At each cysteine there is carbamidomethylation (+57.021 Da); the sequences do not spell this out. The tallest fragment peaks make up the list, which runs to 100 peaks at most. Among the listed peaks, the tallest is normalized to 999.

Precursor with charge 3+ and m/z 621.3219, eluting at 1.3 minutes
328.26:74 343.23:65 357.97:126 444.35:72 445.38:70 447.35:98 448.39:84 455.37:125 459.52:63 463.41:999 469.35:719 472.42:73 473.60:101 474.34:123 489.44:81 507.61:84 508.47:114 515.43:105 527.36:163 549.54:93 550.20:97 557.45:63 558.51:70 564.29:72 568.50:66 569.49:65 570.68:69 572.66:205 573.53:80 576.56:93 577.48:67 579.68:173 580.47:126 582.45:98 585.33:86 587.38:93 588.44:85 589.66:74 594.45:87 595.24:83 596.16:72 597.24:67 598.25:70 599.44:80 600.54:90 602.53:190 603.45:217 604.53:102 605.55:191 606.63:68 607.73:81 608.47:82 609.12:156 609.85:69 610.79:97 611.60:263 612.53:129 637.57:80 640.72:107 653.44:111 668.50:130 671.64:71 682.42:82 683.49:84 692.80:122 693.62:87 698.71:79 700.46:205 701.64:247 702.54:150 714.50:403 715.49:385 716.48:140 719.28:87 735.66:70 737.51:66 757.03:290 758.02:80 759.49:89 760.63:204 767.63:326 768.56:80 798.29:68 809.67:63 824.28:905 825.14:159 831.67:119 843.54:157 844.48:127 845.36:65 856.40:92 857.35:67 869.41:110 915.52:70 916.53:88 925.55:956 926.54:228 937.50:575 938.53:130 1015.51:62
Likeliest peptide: AEAAPAAAGGGIPGMLPWPK, confident
PTMs: none | Mass error: -6.3 ppm | Matched intensity: 31% | Cleavages seen: 5 of 19 | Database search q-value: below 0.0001 | Observed mass: 1860.944 Da | Residues whose order the peaks leave open: A1-E2, P5-A8, G9-I12, P13-L16, P17-K20
Fragment ions:
527.36  y4
925.55  y8
463.41  y8 2+
605.55  y12 2+
760.63  y16 2+
831.67  y18 2+
343.23  b4
653.44  b8
937.50  b12
469.35  b12 2+
668.50  b16 2+
564.29  b7-H2O
682.42  a9
926.54  y8 isotope
938.53  b12 isotope

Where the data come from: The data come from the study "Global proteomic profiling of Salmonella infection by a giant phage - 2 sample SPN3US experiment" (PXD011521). The protease used was trypsin. Instrument used: LTQ Orbitrap Velos. Expect fragment mass errors of up to 0.5 m/z.